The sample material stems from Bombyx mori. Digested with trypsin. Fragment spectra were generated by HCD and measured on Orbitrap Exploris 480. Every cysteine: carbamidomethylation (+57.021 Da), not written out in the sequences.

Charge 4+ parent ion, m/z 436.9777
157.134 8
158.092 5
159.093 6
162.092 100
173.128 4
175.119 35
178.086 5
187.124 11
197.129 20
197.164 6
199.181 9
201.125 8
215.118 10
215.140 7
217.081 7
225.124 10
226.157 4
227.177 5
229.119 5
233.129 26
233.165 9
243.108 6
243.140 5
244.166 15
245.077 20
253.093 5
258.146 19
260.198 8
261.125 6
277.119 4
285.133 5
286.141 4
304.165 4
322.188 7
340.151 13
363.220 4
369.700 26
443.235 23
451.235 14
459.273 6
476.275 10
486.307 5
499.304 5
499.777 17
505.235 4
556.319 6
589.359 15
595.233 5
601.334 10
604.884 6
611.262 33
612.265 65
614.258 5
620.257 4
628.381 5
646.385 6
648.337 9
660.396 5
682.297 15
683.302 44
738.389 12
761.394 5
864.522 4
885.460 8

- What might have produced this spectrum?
  ELDEFLIFHDKNPK, probability 0.99

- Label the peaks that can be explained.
  a2 at 215.140, b2-H2O at 225.124, y2-H2O at 226.157, y2 at 244.166, b3-H2O at 340.151, y6^2+ at 369.700, y7^2+ at 443.235, y4 at 486.307, y8^2+ at 499.777, y9^2+ at 556.319, y5 at 601.334, y6 at 738.389, y7 at 885.460

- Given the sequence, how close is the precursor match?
  With a calculated m/z of 436.9781, the error comes to -0.9 ppm.

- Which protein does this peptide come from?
  Aminopeptidase (101745887, I3VR83), residues 877 to 890; the same sequence is also encoded elsewhere (other genes: 2).

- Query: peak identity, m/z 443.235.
  The ion y7^2+ gives the peak at m/z 443.235; it corresponds to the last 7 residues (FHDKNPK), charge 2+.

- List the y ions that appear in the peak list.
  y2, y4, y5, y6, y7, y8 and y9.